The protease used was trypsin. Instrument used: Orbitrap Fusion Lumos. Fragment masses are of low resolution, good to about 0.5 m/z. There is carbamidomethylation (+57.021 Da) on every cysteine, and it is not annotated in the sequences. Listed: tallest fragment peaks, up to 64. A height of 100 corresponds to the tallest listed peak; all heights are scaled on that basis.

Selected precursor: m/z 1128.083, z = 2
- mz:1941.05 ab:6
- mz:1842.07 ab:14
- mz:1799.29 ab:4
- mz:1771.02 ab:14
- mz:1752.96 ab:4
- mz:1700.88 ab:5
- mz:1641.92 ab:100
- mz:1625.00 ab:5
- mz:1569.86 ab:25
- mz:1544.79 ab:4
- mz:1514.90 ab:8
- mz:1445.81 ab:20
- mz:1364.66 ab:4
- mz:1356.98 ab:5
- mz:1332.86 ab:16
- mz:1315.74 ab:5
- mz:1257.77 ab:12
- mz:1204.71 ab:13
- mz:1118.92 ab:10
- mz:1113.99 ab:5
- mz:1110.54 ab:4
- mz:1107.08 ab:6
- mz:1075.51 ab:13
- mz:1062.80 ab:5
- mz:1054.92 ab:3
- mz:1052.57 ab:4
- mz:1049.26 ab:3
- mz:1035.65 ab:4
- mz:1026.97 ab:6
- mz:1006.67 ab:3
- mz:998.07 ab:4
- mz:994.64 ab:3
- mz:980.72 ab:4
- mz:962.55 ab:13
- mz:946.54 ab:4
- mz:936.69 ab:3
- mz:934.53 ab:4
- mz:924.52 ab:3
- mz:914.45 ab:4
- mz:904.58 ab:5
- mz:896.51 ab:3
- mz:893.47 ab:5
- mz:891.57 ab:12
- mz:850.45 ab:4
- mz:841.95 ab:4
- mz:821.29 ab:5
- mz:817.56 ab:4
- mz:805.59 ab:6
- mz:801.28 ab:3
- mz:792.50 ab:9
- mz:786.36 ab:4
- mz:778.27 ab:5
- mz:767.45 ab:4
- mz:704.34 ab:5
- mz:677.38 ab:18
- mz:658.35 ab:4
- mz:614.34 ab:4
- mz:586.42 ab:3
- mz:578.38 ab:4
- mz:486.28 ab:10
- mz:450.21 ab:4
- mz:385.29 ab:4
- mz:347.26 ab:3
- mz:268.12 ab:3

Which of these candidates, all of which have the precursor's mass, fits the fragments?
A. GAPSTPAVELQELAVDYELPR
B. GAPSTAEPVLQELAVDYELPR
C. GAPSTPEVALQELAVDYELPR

B.

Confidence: 0.99
Fragment assignments: 385.29 y3, 586.42 a7, 614.34 b7, 677.38 y5, 792.50 y6 or b9-18, 891.57 y7, 962.55 y8, 1075.51 y9, 1118.92 parent-18(2+), 1204.71 y10, 1315.74 y11-17, 1332.86 y11, 1364.66 b14, 1445.81 y12, 1544.79 y13, 1625.00 y14-17, 1641.92 y14, 1752.96 y15-18, 1771.02 y15, 1842.07 y16